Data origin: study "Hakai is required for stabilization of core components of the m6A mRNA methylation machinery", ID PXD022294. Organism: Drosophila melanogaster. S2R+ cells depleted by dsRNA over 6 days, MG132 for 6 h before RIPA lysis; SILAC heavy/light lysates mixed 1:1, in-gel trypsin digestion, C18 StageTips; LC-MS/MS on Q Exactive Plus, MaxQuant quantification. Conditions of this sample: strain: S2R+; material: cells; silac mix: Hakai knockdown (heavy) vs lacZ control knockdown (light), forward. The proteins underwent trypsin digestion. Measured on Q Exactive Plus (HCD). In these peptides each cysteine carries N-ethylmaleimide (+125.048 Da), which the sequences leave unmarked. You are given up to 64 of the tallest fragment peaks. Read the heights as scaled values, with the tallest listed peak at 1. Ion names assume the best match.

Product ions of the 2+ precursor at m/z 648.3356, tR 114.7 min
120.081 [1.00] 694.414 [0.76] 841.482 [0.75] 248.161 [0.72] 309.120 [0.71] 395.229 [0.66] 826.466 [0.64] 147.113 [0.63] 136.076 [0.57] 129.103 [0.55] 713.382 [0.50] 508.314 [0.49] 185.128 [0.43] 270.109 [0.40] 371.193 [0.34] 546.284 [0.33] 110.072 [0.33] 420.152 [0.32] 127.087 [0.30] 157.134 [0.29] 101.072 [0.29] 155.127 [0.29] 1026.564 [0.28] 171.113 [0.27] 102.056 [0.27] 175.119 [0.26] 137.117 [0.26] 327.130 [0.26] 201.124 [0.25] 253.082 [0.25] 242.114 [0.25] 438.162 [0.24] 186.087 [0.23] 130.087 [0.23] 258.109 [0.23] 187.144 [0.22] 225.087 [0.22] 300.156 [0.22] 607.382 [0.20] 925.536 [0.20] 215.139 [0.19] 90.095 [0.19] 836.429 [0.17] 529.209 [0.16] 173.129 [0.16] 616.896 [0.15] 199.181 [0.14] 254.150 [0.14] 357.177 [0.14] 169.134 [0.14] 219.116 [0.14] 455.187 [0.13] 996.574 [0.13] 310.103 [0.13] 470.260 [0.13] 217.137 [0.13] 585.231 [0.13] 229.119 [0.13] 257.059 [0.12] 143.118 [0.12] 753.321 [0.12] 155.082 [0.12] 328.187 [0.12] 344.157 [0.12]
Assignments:
- Imm-F, 120.08
- y6, 694.41
- y7, 841.48
- y2, 248.16
- b3-H2O, 309.12
- y3, 395.23
- y1, 147.11
- y1-H2O, 129.10
- y4, 508.31
- b2, 270.11
- a1, 127.09
- Imm-Q, 101.07
- y9, 1026.56
- b3, 327.13
- b2-NH3, 253.08
- a2, 242.11
- b4-NH3, 438.16
- int(GQ), 186.09
- y1-NH3, 130.09
- y5, 607.38
- b4, 455.19
- b3-NH3, 310.10
- b5-NH3, 585.23
- b1, 155.08
Possible sequences: {"(+26)-QDGQFSVLFTK": "80%"}